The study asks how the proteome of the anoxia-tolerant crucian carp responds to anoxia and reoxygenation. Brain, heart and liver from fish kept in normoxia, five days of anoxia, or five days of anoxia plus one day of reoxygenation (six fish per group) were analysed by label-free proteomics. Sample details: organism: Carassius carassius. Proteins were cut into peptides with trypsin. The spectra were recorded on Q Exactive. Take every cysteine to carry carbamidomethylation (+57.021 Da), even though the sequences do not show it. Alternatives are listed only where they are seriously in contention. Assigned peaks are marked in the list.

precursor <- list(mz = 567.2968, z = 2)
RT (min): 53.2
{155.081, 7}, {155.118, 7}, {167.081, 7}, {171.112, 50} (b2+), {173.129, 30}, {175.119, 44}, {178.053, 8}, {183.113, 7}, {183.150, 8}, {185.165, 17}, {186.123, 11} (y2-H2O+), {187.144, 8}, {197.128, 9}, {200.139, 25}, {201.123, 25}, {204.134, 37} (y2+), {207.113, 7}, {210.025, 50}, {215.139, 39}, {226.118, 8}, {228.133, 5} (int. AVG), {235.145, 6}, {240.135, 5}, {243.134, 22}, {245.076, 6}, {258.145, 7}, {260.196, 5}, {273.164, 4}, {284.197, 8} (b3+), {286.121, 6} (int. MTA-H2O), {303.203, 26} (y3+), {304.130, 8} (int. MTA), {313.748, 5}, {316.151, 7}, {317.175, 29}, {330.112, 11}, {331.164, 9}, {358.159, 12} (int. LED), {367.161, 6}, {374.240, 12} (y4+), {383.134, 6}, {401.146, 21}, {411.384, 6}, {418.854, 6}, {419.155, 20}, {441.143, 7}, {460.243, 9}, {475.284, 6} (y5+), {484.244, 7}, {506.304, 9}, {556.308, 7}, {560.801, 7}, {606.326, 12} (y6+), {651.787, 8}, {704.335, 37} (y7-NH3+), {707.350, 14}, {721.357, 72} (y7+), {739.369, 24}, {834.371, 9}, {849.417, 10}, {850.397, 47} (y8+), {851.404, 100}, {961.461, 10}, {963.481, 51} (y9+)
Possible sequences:
  AVLEDMTAVGK (almost certain, 99%)
Elemental formula: C48H84N12O17S; Mass error: -0.7 ppm; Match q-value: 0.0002; Neutral mass: 1132.579 Da